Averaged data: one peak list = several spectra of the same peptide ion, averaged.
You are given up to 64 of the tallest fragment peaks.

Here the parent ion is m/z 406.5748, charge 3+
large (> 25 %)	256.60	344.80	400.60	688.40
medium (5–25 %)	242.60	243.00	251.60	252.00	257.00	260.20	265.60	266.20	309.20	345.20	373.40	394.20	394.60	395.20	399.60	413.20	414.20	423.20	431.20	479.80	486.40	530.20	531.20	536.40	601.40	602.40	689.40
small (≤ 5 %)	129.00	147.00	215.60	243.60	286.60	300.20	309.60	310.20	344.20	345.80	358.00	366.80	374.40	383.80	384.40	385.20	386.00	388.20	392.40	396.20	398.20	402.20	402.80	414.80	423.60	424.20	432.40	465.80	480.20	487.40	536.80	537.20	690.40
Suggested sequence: KSGASVSDLILK
Confidence: 99%
Bond coverage: 7 of 11; Order taken from the database: K1-A4, L11-K12
Peak identities: 256.60: b6-H2O++, 260.20: y2, 265.60: b6++, 309.20: b7++, 344.20: b4, 344.80: y6++, 373.40: y3, 394.60: y7++, 400.60: parent-H2O+++, 413.20: b5-H2O, 423.20: b9++, 431.20: b5, 432.40: b5 isotope, 479.80: b10++, 486.40: y4, 487.40: y4 isotope, 530.20: b6, 531.20: b6 isotope, 601.40: y5, 602.40: y5 isotope, 688.40: y6, 689.40: y6 isotope

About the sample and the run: Species sampled: Danio rerio. Which fragmentation method? CID. The fragment scans are low resolution (about ±0.5 m/z).